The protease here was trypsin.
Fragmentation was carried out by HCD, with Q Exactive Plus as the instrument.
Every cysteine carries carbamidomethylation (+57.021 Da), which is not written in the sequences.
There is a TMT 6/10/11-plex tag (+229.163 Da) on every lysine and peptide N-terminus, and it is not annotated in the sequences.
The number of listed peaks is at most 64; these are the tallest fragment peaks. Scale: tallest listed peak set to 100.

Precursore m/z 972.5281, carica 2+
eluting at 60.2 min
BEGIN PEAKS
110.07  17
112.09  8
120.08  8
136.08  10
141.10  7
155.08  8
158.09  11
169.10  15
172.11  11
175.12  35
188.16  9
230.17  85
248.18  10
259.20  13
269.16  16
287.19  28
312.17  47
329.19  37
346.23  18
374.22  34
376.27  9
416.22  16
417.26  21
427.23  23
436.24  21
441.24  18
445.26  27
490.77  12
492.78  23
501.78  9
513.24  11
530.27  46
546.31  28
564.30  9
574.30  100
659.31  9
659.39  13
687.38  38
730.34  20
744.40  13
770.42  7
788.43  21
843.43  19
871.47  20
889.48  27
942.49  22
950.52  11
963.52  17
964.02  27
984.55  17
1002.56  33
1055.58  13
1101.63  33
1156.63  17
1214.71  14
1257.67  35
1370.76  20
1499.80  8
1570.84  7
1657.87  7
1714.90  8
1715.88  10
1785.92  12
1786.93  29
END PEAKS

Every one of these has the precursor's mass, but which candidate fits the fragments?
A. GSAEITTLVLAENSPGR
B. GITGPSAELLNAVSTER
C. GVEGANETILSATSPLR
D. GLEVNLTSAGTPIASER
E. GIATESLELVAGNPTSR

A

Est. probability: 0.99
Ions assigned: 574.30 -> b4 | 230.17 -> cleaved tag | 312.17 -> y3-NH3 | 530.27 -> y5 | 687.38 -> b5 | 329.19 -> y3 | 1257.67 -> y12 | 175.12 -> y1 | 374.22 -> b2 | 1002.56 -> b8 | 1101.63 -> b9 | 546.31 -> a4 | 287.19 -> b1 | 964.02 -> precursor-NH3++ | 445.26 -> b3 | 889.48 -> b7 | 942.49 -> y9 | 788.43 -> b6 | 417.26 -> a3 | 1370.76 -> y13 | 871.47 -> b7-H2O | 730.34 -> y7 | 843.43 -> y8 | 346.23 -> a2 | 963.52 -> precursor-H2O++ | 1156.63 -> y11 | 984.55 -> b8-H2O | 416.22 -> y4 | 1214.71 -> b10 | 1055.58 -> y10 | 259.20 -> a1 | 659.39 -> a5 | 513.24 -> y5-NH3 | 158.09 -> y1-NH3 | 659.31 -> y6 | 155.08 -> PG internal | 1499.80 -> y14 | 112.09 -> immonium R-NH3 | 1570.84 -> y15 | 770.42 -> b6-H2O | 1657.87 -> y16